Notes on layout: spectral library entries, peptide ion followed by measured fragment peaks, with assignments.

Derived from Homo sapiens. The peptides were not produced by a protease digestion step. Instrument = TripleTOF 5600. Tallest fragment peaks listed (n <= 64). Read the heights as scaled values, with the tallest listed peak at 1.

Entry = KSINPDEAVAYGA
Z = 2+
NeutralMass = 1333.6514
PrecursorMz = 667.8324
m/z        INTENSITY  Annotation
================================
129.102    0.14
136.073    0.61
136.076    0.61       imm(Y)
136.082    0.23
221.094    0.19
310.129    0.14
310.139    0.28       y(3)
310.150    0.20
385.171    0.13
413.171    0.13       internal PDEA
426.247    0.12       b(4)-17
456.184    0.12
477.744    0.15       b(9)^2
510.192    0.15
513.266    0.30       b(10)^2
513.275    0.15
623.312    0.13       b(12)^2
637.342    0.12       b(6)-18
655.323    0.15       b(6)
683.277    0.13
761.383    0.14
782.358    0.16
782.380    0.15
784.364    0.13
784.384    0.23       b(7)
784.396    0.20
825.321    0.23
837.414    0.14       b(8)-18
855.385    0.14
855.393    0.35
855.402    0.28
855.414    0.38
855.422    0.42       b(8)
855.434    0.69
855.443    0.45
855.456    0.32
881.395    0.14
926.469    0.14
954.464    0.43
954.473    0.28
954.482    0.50
954.493    0.64       b(9)
954.508    0.53
1007.502   0.14
1007.511   0.36       b(10)-18
1025.476   0.18
1025.504   0.92
1025.512   0.82
1025.523   0.74       b(10)
1025.531   0.92
1025.540   1.00
1025.553   0.74
1025.564   0.51
1025.574   0.48
1025.589   0.15
1025.602   0.14
1081.517   0.13
1107.499   0.15
1188.573   0.16       y(12)-18
1188.601   0.23       b(11)
1206.546   0.12       y(12)
1297.529   0.14
1334.699   0.12
1907.078   0.14
$$$$
Assignment confidence: near certain, 99%

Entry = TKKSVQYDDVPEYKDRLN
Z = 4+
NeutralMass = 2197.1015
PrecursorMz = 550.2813
m/z        INTENSITY  Annotation
================================
129.101    0.04
129.108    0.03
136.073    0.04
136.077    0.03       imm(Y)
227.100    0.02
227.103    0.03
314.192    0.03       y(5)-18^2
394.118    0.02
394.126    0.05       internal YDD
394.134    0.04
546.023    0.03       precursor-17^4
582.805    0.03       b(10)^2
627.389    0.02
645.348    0.04
645.355    0.03
645.372    0.03       y(5)
645.382    0.03
682.349    0.03       y(11)^2
696.348    0.03
808.421    0.11
808.429    0.05       y(6)
808.437    0.03
808.445    0.07
808.456    0.04
808.471    0.03
837.391    0.02
919.466    0.03       y(7)-18
937.448    0.04
937.479    0.04       y(7)
1017.477   0.03
1017.495   0.05       y(8)-17
1017.515   0.04
1033.520   0.08
1033.536   0.12       b(17)^2
1033.556   0.04
1034.498   0.05       y(8)
1034.555   0.08
1034.586   0.03
1065.525   0.07       b(9)
1133.584   0.05       y(9)
1248.618   0.02       y(10)
1248.626   0.02
1259.682   0.02
1363.624   0.03
1363.639   0.08       y(11)
1363.725   0.05
1368.758   0.02
1373.648   0.03
1373.662   0.03       b(12)-17
1373.739   0.02
1390.661   0.03       b(12)
1526.672   0.03
1526.691   0.04
1526.700   0.08       y(12)
1637.753   0.02       y(13)-17
1647.771   0.03
1647.978   0.06
1823.836   0.02       y(15)-17
1839.903   0.03
2097.049   0.03       y(17)
2180.125   0.08
2197.114   1.00
2197.146   0.25
2197.164   0.33
$$$$
Assignment confidence: near certain, 99%